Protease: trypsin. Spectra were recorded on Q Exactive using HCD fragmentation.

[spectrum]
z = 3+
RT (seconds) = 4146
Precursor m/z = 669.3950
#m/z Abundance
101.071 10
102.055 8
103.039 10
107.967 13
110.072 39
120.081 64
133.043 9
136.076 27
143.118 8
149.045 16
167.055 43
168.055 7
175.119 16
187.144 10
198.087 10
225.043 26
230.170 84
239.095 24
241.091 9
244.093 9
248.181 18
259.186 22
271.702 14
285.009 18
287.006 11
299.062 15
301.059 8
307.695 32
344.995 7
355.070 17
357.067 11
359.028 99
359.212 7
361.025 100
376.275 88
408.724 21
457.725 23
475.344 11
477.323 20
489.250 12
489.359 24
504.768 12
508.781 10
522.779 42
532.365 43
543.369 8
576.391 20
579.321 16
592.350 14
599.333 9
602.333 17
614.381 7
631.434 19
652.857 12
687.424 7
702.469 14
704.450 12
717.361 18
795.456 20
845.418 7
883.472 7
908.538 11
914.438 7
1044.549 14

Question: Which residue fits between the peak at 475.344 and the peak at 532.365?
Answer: Taking the difference yields 57.021, in agreement with glycine (G), residue mass 57.021.

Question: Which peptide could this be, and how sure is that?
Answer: (tmt)-LRN(deam)SDVEIFAVGVK(tmt) - very strong

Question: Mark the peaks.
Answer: 102.055 is E immonium, 120.081 is F immonium, 230.170 is intact tag, 307.695 is b3²⁺, 376.275 is y1, 408.724 is b5²⁺, 475.344 is y2, 522.779 is b7²⁺, 532.365 is y3, 579.321 is b8²⁺, 614.381 is b3, 631.434 is y4, 652.857 is b9²⁺, 702.469 is y5, 1044.549 is b7

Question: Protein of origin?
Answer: Collagen alpha-1(XII) chain (COL12A1, Q99715), residues 564 to 577.

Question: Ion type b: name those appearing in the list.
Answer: b3, b5, b7, b8 and b9.

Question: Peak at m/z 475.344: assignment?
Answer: The ion observed at m/z 475.344 is y2. It represents the last 2 residues (VK), charge 1+.